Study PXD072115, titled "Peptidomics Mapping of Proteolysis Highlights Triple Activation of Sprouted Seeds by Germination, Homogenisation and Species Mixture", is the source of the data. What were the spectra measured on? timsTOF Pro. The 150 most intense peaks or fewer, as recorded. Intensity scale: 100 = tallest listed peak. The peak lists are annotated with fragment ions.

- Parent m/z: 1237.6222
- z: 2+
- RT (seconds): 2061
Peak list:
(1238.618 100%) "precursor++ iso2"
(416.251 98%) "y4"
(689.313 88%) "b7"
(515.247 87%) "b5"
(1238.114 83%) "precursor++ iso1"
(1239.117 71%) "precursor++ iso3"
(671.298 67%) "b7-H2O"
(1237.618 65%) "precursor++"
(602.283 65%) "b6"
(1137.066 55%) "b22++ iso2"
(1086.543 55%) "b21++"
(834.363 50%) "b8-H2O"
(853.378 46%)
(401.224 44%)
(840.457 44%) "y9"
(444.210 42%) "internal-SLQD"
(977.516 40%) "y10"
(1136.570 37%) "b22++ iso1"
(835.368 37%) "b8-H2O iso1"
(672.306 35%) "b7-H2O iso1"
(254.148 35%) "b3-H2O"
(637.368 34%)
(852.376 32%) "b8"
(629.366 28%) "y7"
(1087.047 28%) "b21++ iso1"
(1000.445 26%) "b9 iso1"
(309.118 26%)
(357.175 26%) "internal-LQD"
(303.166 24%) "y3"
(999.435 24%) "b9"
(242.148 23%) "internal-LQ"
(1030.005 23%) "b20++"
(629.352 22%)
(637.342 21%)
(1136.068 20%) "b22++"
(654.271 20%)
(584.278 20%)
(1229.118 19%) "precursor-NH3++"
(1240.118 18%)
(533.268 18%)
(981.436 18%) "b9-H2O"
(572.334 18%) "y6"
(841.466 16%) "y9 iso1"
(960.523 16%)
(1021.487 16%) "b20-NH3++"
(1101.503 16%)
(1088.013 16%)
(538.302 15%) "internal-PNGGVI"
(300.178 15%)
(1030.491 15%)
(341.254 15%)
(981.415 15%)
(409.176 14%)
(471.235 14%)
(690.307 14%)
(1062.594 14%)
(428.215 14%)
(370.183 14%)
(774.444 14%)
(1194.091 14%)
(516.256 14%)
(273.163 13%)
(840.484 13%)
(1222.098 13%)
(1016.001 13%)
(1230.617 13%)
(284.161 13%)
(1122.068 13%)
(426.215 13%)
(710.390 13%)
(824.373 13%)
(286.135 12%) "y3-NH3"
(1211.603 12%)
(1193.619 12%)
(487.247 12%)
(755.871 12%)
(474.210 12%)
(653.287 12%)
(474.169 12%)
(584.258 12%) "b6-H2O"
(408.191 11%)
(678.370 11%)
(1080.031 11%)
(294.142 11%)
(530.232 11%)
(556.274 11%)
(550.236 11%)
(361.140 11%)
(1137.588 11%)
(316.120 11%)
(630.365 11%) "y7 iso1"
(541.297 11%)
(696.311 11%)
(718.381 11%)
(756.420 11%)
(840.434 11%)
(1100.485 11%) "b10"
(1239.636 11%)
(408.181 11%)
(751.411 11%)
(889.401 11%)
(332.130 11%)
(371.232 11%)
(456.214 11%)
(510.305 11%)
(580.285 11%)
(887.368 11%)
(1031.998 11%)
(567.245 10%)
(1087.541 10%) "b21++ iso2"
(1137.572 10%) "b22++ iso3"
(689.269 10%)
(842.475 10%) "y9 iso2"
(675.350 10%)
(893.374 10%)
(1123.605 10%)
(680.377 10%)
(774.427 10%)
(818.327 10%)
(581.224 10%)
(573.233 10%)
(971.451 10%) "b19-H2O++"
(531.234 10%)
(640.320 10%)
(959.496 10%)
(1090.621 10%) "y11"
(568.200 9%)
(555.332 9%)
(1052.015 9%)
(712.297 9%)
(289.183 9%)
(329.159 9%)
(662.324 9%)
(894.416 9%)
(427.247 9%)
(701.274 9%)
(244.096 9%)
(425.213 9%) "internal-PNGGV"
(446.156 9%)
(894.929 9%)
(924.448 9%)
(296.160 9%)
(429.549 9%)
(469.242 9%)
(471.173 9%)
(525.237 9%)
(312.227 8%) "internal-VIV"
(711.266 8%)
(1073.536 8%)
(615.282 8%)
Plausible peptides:
  ASLQDSSYFTGQVLHPNGGVIVNA (near certain)
Modifications: none; Molecular formula: C109H168N30O36; Calculated mass: 2473.2238 Da; Mass error: +2.5 ppm; Matched intensity: 55%; Cleavages seen: 14 of 23; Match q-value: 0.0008; Protein match: NADPH-dependent aldehyde reductase 1, chloroplastic-like (LOC101505375, A0A1S2YP40); Protein positions: 270-293; Precursor neutral mass: 2473.230 Da; Specificity: one end was not made by the enzyme